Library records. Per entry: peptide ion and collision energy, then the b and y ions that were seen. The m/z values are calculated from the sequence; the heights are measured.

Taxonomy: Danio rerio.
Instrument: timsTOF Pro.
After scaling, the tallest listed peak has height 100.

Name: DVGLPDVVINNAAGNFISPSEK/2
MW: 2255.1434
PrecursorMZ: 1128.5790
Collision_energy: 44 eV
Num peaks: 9
385.208 15 b4
460.240 16 y4
547.272 18 y5
696.356 16 b7
795.425 69 b8
908.509 18 b9
921.468 40 y8
978.489 100 y9
1120.563 61 y11

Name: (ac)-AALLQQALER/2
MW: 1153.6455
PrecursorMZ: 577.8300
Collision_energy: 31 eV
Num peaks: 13
298.176 100 b3
304.162 74 y2
411.260 31 b4
417.246 48 y3
488.283 45 y4
539.319 55 b5
616.341 51 y5
667.377 9 b6
738.414 51 b7
744.400 64 y6
857.484 49 y7
970.568 21 y8
1041.605 25 y9

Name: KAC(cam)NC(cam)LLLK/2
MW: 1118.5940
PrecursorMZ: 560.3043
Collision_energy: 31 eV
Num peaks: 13
260.197 53 y2
360.170 38 b3
373.281 36 y3
474.213 20 b4
486.365 15 y4
634.244 69 b5
646.396 39 y5
747.328 100 b6
760.439 59 y6
860.412 73 b7
920.469 41 y7
973.496 34 b8
991.506 44 y8

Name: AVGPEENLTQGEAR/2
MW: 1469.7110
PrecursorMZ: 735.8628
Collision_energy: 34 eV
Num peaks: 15
228.134 37 b3
246.156 71 y2
432.220 82 y4
454.230 35 b5
560.279 52 y5
583.272 82 b6
661.326 32 y6
697.315 32 b7
774.410 58 y7
810.399 14 b8
888.453 34 y8
1017.496 100 y9
1146.539 45 y10
1243.591 46 y11
1300.613 14 y12

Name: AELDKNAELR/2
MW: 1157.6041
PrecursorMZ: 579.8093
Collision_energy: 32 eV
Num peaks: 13
288.203 31 y2
314.171 16 b3
417.246 25 y3
429.198 5 b4
488.283 67 y4
602.326 100 y5
671.336 22 b6
730.421 64 y6
742.373 5 b7
845.448 44 y7
871.416 11 b8
958.532 19 y8
984.500 5 b9

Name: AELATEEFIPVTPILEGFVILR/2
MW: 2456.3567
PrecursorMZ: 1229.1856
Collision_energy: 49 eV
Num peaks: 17
314.171 26 b3
385.208 74 b4
486.256 49 b5
500.355 26 y4
615.298 54 b6
647.424 22 y5
704.445 18 y6
744.341 32 b7
833.488 11 y7
891.409 100 b8
946.572 24 y8
1004.494 55 b9
1156.709 15 y10
1257.757 29 y11
1301.662 65 b12
1356.825 26 y12
1453.878 59 y13

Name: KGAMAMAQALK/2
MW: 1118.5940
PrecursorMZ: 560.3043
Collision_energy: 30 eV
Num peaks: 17
257.161 11 b3
260.197 60 y2
331.234 40 y3
388.201 20 b4
459.238 69 b5
459.293 33 y4
530.330 43 y5
590.279 100 b6
661.316 55 b7
661.370 58 y6
732.407 81 y7
789.375 40 b8
860.412 62 b9
863.448 34 y8
934.485 40 y9
973.496 9 b10
991.506 42 y10

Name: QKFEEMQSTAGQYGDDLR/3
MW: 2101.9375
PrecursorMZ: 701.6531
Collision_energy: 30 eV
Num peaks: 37
288.203 100 y2
369.674 38 y6^2+
397.181 42 b6^2+
403.230 30 y3
404.229 30 b3
433.704 48 y7^2+
461.210 29 b7^2+
462.215 71 y8^2+
497.733 45 y9^2+
504.726 65 b8^2+
518.257 11 y4
533.272 36 b4
548.257 41 y10^2+
555.250 47 b9^2+
575.278 89 y5
590.769 58 b10^2+
655.802 56 y12^2+
662.314 61 b5
683.309 38 b12^2+
721.322 18 y13^2+
738.342 94 y6
785.844 34 y14^2+
793.351 61 b14^2+
793.355 19 b6
850.365 19 y15^2+
866.400 19 y7
908.378 43 b16^2+
921.413 21 b7
923.422 30 y8
987.947 49 y17^2+
994.459 44 y9
1008.445 39 b8
1095.506 11 y10
1109.493 31 b9
1180.530 33 b10
1182.539 45 y11
1237.552 17 b11